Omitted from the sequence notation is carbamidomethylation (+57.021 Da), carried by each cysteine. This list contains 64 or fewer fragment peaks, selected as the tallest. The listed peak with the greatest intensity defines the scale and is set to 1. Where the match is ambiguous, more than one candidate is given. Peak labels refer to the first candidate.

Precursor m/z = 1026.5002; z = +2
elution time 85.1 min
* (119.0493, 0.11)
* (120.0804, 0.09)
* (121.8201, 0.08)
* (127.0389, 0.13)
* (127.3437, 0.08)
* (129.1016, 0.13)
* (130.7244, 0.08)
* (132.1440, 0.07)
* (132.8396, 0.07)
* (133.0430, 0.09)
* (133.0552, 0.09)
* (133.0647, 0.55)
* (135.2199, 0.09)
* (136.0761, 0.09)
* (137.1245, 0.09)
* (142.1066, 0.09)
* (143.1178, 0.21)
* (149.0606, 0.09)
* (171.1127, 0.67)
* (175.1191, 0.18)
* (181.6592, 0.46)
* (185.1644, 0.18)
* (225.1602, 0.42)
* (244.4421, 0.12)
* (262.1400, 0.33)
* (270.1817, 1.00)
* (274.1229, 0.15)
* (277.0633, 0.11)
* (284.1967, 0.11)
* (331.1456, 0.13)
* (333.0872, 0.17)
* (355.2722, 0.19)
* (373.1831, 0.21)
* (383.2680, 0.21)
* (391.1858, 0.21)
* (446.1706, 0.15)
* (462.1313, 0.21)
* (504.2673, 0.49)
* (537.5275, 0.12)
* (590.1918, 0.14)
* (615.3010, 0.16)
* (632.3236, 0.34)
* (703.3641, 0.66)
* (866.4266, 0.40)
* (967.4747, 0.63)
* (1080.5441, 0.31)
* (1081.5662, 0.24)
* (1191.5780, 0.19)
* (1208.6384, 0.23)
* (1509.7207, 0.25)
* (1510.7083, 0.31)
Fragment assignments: {"270.1817": "b3", "171.1127": "b2", "703.3641": "y6", "967.4747": "y8", "504.2673": "y4", "866.4266": "y7", "632.3236": "y5", "262.1400": "y2", "1080.5441": "y9", "1509.7207": "y13", "143.1178": "a2", "462.1313": "int CGDE", "391.1858": "y3", "383.2680": "b4", "1191.5780": "y10-NH3", "355.2722": "a4", "333.0872": "int CGD", "615.3010": "y5-NH3", "274.1229": "int IC", "446.1706": "int ICGD", "331.1456": "int ICG", "129.1016": "y1-H2O", "284.1967": "int AVI", "133.0430": "Imm-C(cam)", "136.0761": "Imm-Y"}
Hits: {"VAVICGDEQLTYAQLEDK": "99%"}
Mods: only the fixed ones
Calculated mass: 2050.9881 Da
Share of listed intensity explained: 63%
Bond coverage: 12 of 17
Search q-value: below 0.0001
Protein match: Medium/long-chain-fatty-acid--CoA/3-oxocholest-4-en-26-oate--CoA ligase (fadD19, P9WQ51)
Protein positions: 22-39
Observed mass: 2050.986 Da
Order not fixed by the main ion series: V1-A2, G6-Q9, D17-K18

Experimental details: Sample origin: Mycobacterium tuberculosis H37Rv. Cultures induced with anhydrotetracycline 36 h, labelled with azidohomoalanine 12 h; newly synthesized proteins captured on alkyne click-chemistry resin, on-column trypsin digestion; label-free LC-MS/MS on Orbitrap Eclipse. The digestion used trypsin. The data come from Orbitrap Eclipse.